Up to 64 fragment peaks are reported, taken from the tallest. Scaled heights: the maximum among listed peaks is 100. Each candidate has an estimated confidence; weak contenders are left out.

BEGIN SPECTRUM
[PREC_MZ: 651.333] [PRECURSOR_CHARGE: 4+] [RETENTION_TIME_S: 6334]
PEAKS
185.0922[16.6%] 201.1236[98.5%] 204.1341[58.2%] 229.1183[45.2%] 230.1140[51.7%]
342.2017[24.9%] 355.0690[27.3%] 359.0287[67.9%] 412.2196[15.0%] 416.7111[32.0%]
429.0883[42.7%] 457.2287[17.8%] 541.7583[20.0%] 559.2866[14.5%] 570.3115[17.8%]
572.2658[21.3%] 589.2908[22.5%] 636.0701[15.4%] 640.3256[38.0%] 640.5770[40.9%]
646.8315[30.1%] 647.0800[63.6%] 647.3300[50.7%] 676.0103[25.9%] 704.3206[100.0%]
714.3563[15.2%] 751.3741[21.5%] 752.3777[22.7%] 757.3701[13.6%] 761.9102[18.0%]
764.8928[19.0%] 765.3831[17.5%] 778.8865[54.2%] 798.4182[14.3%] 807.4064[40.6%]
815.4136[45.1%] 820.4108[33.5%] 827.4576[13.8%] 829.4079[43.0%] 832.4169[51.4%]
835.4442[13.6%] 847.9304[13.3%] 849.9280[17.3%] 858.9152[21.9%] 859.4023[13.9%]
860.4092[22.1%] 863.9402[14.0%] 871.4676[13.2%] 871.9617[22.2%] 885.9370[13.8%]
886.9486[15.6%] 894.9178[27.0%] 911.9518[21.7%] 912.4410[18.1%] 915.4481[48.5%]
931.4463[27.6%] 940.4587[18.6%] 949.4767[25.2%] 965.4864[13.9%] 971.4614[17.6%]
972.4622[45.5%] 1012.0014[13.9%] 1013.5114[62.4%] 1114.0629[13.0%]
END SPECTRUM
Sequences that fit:
1) TGAFSIPVIQIVYETLKDQQEGK, carrying a calcium ion in place of two protons (+37.947 Da) at an undetermined site, low
Observed mass: 2601.303 Da
Assignments:
m/z 204.13: y2
m/z 230.11: b3
m/z 416.71: y7^2+
m/z 559.29: b6-H2O
m/z 572.27: y5-NH3
m/z 589.29: y5
m/z 646.83: parent-H2O^4+
m/z 647.08: parent-NH3^4+
m/z 647.33: parent-NH3^4+ isotope
m/z 676.01: y17^3+
m/z 704.32: y6
m/z 815.41: y21^3+
m/z 832.42: y7
m/z 858.92: y14^2+
m/z 915.45: y15^2+
m/z 1013.51: y17^2+

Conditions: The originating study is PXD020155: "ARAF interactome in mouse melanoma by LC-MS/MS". Sample origin: Mus musculus. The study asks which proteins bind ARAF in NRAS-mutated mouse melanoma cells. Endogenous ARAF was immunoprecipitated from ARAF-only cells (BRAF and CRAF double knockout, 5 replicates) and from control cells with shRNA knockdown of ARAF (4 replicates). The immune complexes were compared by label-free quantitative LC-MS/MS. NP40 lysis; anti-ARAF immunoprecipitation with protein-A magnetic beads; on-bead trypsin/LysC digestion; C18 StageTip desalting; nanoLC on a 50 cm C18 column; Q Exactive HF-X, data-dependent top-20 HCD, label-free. Peptides were generated by digestion with trypsin. Tandem mass spectra were obtained on Q Exactive HF-X by means of HCD fragmentation.